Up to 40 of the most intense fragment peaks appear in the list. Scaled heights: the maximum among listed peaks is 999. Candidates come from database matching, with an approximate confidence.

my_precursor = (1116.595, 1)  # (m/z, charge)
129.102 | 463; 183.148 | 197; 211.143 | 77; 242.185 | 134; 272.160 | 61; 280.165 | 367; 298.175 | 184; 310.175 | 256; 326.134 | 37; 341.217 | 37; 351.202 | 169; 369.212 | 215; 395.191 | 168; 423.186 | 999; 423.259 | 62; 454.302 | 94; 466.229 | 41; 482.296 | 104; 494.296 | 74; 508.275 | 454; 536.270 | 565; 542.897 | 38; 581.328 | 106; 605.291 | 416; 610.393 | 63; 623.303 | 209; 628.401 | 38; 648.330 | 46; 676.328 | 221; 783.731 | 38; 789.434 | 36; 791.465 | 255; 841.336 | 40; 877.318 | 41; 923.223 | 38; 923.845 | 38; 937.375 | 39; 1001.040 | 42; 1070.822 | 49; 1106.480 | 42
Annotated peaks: PL-CO internal at 183.15, PL internal at 211.14, LK internal at 242.19, LSA internal at 272.16, PLS-H2O internal at 280.17, PLS internal at 298.18, y2+ at 310.18, b3+ at 326.13, PLSA internal at 369.21, a4+ at 395.19, b4+ at 423.19, y3+ at 423.26, PLSAL internal at 482.30, y4+ at 494.30, a5+ at 508.28, b5+ at 536.27, y5+ at 581.33, b6-H2O+ at 605.29, PLSALK internal at 610.39, b6+ at 623.30, b7-H2O+ at 676.33, y7+ at 791.47
Call: [Gln->pyro-Glu]-QVDPLSALKY
Estimated confidence: very strong
Chemical formula: C52H81N11O16
Calculated monoisotopic mass: 1115.5863 Da
Matched intensity: 80%
Backbone bonds with an ion: 6 of 9
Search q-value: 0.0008
Organism: Homo sapiens
Precursor neutral mass: 1115.588 Da
Order taken from the database: Q1-D3, K9-Y10

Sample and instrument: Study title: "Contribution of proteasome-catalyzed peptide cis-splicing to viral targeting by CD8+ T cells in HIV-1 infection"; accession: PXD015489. Organism of origin: Homo sapiens. Take into account that no protease digestion was applied to these peptides. Data were collected on Orbitrap Fusion Lumos.